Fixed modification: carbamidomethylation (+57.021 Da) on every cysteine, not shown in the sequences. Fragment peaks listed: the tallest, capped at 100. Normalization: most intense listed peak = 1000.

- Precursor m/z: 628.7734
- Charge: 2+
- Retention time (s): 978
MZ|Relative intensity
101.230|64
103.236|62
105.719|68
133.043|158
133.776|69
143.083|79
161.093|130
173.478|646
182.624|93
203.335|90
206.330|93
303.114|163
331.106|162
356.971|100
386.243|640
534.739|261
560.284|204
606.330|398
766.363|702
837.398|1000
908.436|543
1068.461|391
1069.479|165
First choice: STCAACGYPAAK
Confidence: high, 99%
Modified residues: only the fixed ones | Formula: C51H81N15O18S2 | Theoretical neutral mass: 1255.5325 Da | From protein: Ribosomal protein L37 (rpl37a, B6K3Y0) | Protein positions: 32-43 | Taxon: Schizosaccharomyces japonicus | Observed mass: 1255.532 Da
Assignments:
* 133.043 = immonium C(cam)
* 143.083 = int(AA)
* 161.093 = a2+
* 303.114 = int(CAA)
* 331.106 = b3-H2O+
* 386.243 = y4+
* 534.739 = y10++
* 606.330 = y6+
* 766.363 = y7+
* 837.398 = y8+
* 908.436 = y9+
* 1068.461 = y10+

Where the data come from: Organism of origin: Schizosaccharomyces japonicus. Digestion was done with trypsin. MS2 spectra: HCD, acquired on Orbitrap Fusion.